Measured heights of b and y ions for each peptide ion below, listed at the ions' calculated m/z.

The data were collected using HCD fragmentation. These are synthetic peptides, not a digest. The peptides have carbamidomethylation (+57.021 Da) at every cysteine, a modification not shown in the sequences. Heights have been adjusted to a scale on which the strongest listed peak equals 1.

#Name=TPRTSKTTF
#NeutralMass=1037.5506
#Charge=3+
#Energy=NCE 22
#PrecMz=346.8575
# m/z,norm. int.,assignment
166.09,0.080,y1+
267.13,0.020,y2+
386.72,0.060,b7++
420.73,0.040,y7++
437.24,0.030,b8++
469.26,1.000,y8++
671.38,0.020,b6+

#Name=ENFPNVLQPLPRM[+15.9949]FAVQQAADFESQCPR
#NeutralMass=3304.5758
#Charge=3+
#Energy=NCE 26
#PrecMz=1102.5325
# m/z,norm. int.,assignment
175.12,0.065,y1+
244.09,0.543,b2+
272.17,0.109,y2+
391.16,0.174,b3+
432.20,0.087,y3+
555.24,0.043,y9++
560.26,0.065,y4+
602.26,0.043,b5+
647.29,0.217,y5+
701.33,0.196,b6+
718.81,0.022,y12++
776.34,0.130,y6+
814.41,0.152,b7+
923.40,0.348,y7+
942.47,0.152,b8+
1038.43,0.239,y8+
1077.50,0.283,y18++
1109.47,0.413,y9+
1180.51,0.304,y10+
1182.56,1.000,y20++
1246.59,0.261,y21++
1303.14,0.283,y22++
1308.56,0.217,y11+
1352.67,0.022,y23++
1409.69,0.087,y24++
1436.62,0.130,y12+
1458.22,0.152,y25++

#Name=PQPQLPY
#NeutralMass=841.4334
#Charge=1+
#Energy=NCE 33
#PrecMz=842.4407
# m/z,norm. int.,assignment
226.12,1.000,b2+
279.13,0.210,y2+
323.17,0.020,b3+
392.22,0.150,y3+
451.23,0.210,b4+
564.31,0.210,b5+
617.33,0.170,y5+

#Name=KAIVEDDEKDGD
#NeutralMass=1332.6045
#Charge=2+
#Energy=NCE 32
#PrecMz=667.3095
# m/z,norm. int.,assignment
134.04,0.091,y1+
191.07,0.121,y2+
200.14,0.545,b2+
306.09,0.182,y3+
313.22,0.909,b3+
412.29,0.727,b4+
434.19,0.727,y4+
541.33,0.212,b5+
563.23,0.575,y5+
572.28,1.000,b10++
600.79,0.242,b11++
656.36,0.182,b6+
678.26,0.303,y6+
771.39,0.364,b7+
793.28,0.545,y7+
900.43,0.455,b8+
922.33,0.909,y8+
1021.40,0.939,y9+
1028.53,0.151,b9+
1134.48,0.606,y10+
1205.52,0.424,y11+

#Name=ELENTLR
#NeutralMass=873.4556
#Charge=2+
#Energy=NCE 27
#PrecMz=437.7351
# m/z,norm. int.,assignment
175.12,0.330,y1+
243.13,0.120,b2+
288.20,0.260,y2+
316.67,0.020,y5++
373.21,0.040,y6++
389.25,0.370,y3+
503.29,0.780,y4+
632.34,1.000,y5+
745.42,0.050,y6+

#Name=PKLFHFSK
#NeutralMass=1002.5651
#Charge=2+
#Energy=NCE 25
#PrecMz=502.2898
# m/z,norm. int.,assignment
147.11,0.110,y1+
226.15,0.530,b2+
234.14,0.140,y2+
339.24,0.190,b3+
381.21,0.130,y3+
385.72,0.030,b6++
429.24,0.070,b7++
453.76,0.320,y7++
486.31,0.060,b4+
518.27,0.150,y4+
623.37,0.110,b5+
665.34,0.320,y5+
770.43,0.100,b6+
778.42,1.000,y6+
857.47,0.100,b7+
906.52,0.200,y7+